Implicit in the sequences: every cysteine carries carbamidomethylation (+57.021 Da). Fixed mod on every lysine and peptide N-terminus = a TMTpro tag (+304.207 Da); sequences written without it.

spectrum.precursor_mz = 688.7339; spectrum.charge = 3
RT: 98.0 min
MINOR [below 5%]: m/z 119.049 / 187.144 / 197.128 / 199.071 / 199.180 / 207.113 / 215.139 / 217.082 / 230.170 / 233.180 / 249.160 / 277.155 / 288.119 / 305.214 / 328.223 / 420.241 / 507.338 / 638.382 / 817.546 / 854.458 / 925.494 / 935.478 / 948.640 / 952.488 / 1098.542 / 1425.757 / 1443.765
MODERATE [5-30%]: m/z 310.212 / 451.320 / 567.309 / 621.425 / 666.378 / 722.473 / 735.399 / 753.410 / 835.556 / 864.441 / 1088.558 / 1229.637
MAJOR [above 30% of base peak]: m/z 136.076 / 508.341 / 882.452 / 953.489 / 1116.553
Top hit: DFVSEAYLLTLGK
Match confidence: weak
Not ruled out: DFVSEAYLITLGK (weak)
Mass alone cannot separate the I and L versions.
Precursor neutral mass: 2063.180 Da
Peaks accounted for, assuming the first: imm. Y = 136.076, int(LT-CO) = 187.144, int(LT-H2O) = 197.128, int(SE-H2O) = 199.071, int(LT) = 215.139, int(SE) = 217.082, int(YL-CO) = 249.160, int(YL) = 277.155, int(SEA) = 288.119, cleaved tag = 305.214, int(LLT-H2O) = 310.212, int(LLT) = 328.223, b1 = 420.241, y1 = 451.320, y2 = 508.341, b2 = 567.309, y3 = 621.425, a3 = 638.382, b3 = 666.378, y4 = 722.473, b4-H2O = 735.399, b4 = 753.410, y5-H2O = 817.546, y5 = 835.556, a5 = 854.458, b5-H2O = 864.441, b5 = 882.452, a6 = 925.494, b6-H2O = 935.478, y6 = 948.640, b6 = 953.489, a7 = 1088.558, b7-H2O = 1098.542, b7 = 1116.553, b8 = 1229.637, b10-H2O = 1425.757, b10 = 1443.765

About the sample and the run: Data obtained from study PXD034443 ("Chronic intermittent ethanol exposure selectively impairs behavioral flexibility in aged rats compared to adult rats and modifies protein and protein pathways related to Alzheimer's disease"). The specimen is from Rattus norvegicus. The proteins had been digested by trypsin. The mass spectrometer was Q Exactive HF.